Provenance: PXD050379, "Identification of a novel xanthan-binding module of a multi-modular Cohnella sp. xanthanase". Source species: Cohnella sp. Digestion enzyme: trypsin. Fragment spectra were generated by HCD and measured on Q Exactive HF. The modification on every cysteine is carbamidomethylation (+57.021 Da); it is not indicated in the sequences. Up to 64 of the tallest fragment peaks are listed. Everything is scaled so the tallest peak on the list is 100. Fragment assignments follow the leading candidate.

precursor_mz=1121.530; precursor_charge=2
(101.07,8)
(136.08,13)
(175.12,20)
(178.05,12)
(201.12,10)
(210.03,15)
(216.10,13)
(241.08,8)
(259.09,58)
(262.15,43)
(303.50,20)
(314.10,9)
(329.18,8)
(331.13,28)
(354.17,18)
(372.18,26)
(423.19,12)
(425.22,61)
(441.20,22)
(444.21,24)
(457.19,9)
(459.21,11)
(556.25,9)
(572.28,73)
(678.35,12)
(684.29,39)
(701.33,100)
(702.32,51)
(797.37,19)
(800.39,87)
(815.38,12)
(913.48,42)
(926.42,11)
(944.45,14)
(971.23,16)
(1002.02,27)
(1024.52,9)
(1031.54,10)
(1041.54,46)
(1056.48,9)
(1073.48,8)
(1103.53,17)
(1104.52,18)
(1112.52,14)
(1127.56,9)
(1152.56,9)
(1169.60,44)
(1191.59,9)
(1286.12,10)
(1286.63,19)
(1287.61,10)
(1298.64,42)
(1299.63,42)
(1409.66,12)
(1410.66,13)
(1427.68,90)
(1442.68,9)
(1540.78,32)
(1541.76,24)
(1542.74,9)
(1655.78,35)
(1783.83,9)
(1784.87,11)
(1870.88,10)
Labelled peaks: no ion series assigned
Top candidate: none found
Precursor neutral mass: 2241.045 Da